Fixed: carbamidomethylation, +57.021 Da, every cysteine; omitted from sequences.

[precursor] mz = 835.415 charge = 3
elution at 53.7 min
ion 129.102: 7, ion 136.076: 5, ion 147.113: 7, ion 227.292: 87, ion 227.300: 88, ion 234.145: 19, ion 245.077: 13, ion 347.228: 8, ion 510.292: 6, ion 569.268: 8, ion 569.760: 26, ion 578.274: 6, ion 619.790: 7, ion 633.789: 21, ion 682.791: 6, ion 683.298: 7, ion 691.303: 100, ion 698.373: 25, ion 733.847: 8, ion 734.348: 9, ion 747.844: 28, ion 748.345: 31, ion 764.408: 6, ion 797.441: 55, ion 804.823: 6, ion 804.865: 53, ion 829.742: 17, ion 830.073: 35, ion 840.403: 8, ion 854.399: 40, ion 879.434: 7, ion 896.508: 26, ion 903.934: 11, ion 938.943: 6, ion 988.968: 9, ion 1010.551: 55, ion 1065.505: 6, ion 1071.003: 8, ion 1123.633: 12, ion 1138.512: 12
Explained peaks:
ion	m/z
y1	147.113
y2	234.145
y3	347.228
y4	510.292
y6	698.373
y7	797.441
y8	896.508
y9	1010.551
y10	1123.633
b2	245.077
b6	764.408
b7	879.434
b10	1138.512
b10^2	569.760
b11^2	633.789
b12^2	691.303
b13^2	747.844
b14^2	804.865
b15^2	854.399
b16^2	903.934
y1-H2O	129.102
b12-NH3^2	682.791
b17-NH3^2	938.943
b18-H2O^2	988.968
b19-NH3^2	1071.003
prec-NH3^3	829.742
imm Y	136.076
b12-NH3^2 iso1	683.298
b13^2 iso1	748.345
prec-NH3^3 iso1	830.073
Peptide call: DELLRHDSGDQDINVVSTYISK - 99%
Modified residues: none
Calculated mass: 2503.2191 Da
Cleavages seen: 14 of 21
Source protein: 5'-nucleotidase (NT5E, P21589)
Taxon: Homo sapiens
Neutral mass: 2503.223 Da
Stretches of unproven order: D1-E2, L3-H6, S8-D10, S17-T18

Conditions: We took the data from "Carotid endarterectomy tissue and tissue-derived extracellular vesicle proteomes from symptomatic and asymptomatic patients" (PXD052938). Organism of origin: Homo sapiens. Protein digestion was performed with trypsin. Run on Orbitrap Exploris 480, fragmented with HCD.